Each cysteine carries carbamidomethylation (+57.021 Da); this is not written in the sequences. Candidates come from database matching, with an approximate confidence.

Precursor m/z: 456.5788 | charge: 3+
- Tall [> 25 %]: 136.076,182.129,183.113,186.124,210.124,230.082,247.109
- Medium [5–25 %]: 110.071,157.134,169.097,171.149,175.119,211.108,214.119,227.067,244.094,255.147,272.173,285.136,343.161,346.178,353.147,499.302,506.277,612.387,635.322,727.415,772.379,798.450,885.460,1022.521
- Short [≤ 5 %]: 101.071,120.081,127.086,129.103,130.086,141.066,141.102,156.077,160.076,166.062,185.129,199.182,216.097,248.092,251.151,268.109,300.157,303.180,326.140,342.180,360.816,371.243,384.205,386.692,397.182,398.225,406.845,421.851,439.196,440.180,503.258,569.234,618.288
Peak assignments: 110.071 -> imm H, 120.081 -> imm F, 171.149 -> a2+, 175.119 -> y1+, 210.124 -> y3++, 255.147 -> y2-NH3+, 272.173 -> y2+, 386.692 -> y6++, 506.277 -> y4+, 618.288 -> y5-NH3+, 635.322 -> y5+, 772.379 -> y6+, 885.460 -> y7+, 1022.521 -> y8+
Ranking:
- VVFHLHESFPR: 0.99
PTMs: none | Error: -0.0 ppm | Protein: Protein AF-9 (MLLT3, P42568) | Protein positions: 51-61 | Neutral mass: 1366.715 Da | Residues whose order the peaks leave open: V1-F3

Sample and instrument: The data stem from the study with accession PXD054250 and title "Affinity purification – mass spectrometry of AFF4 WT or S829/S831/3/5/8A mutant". Sample species: Homo sapiens. Enzymatic digestion was performed using trypsin. Note that the instrument was Orbitrap Fusion Lumos. Charge deconvolution was applied to those fragments whose charge was readable.